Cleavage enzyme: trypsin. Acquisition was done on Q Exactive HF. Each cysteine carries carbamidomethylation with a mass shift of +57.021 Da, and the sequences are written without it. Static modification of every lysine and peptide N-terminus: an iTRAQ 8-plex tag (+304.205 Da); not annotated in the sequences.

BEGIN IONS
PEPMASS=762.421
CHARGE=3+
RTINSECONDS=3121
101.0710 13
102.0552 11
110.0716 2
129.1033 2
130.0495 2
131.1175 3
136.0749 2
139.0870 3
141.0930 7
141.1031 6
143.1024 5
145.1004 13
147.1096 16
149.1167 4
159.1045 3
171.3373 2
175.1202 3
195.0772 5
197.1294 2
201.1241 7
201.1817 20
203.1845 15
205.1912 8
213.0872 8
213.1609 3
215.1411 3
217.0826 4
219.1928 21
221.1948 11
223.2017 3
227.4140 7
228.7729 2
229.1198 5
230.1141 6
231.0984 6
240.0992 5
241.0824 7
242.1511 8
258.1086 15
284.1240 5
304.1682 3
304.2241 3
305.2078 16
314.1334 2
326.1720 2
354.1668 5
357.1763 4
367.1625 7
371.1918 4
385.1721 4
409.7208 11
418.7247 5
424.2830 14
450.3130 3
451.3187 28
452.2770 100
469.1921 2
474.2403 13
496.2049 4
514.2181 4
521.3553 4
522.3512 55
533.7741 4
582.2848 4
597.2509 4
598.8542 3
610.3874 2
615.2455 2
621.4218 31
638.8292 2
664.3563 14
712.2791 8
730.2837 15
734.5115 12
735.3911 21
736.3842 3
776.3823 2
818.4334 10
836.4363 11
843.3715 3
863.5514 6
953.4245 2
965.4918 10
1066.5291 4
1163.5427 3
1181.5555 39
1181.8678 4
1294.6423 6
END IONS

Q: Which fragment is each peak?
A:
451.3187 y1
522.3512 y2
621.4218 y3
734.5115 y4
863.5514 y5
452.2770 b1
664.3563 b3
735.3911 b4
836.4363 b5
965.4918 b6
1066.5291 b7
1181.5555 b8
1294.6423 b9
818.4334 b5-H2O
1163.5427 b8-H2O
424.2830 a1
213.0872 internal PD
217.0826 internal TD
230.1141 internal QE-CO
231.0984 internal TE
258.1086 internal QE
284.1240 internal PDA
357.1763 internal DLQ
371.1918 internal LQE
385.1721 internal PDAT
101.0710 immonium Q
102.0552 immonium E

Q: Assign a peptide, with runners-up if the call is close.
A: FPDATETDLQELVAK
Probability: 99%

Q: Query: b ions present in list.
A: b1, b3, b4, b5, b6, b7, b8 and b9.